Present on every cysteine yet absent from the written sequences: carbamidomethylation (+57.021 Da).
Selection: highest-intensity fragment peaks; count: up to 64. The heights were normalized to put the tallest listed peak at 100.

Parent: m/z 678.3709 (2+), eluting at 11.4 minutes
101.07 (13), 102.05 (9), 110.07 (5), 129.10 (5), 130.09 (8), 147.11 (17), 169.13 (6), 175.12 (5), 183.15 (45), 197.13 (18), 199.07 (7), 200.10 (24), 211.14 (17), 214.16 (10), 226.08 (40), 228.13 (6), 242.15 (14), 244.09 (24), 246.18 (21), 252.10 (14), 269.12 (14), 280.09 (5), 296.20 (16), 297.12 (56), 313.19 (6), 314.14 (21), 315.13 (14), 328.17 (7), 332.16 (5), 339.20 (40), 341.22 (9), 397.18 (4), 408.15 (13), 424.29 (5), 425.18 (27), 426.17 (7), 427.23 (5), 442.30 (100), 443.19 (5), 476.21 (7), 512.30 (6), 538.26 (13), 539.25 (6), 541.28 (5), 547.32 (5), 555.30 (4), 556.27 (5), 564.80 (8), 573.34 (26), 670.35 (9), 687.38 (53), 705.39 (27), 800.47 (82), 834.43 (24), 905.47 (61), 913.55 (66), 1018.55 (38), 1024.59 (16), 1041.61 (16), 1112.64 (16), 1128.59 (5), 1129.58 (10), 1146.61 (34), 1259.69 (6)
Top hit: ENAQLLNMPVVK 0.99
Molecular formula: C59H102N16O18S
Precursor mass error: -0.5 ppm
Explained intensity: 65%
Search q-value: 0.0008
Precursor neutral mass: 1354.727 Da
Residues the ladder does not order: E1-N2, P9-V10
Peak identities:
Q immonium	101.07
a_1	102.05
y_1-H2O	129.10
y_1-NH3	130.09
y_1	147.11
internal-PV-CO	169.13
internal-PV	197.13
internal-AQ	200.10
internal-QL-CO	214.16
b_2-H2O	226.08
internal-LN	228.13
internal-QL	242.15
b_2	244.09
y_2	246.18
internal-PVV	296.20
b_3-H2O	297.12
internal-AQL	313.19
internal-NAQ	314.14
b_3	315.13
internal-MPV	328.17
internal-LLN	341.22
y_4-H2O	424.29
b_4-H2O	425.18
internal-MPVV	427.23
y_4	442.30
b_4	443.19
b_5-H2O	538.26
b_5	556.27
y_5	573.34
y_6-NH3	670.35
y_6	687.38
y_7	800.47
y_8	913.55
y_9-NH3	1024.59
y_9	1041.61
y_10	1112.64

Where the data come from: The proteins had been digested by trypsin. Mass spectrometer used: Orbitrap Fusion Lumos.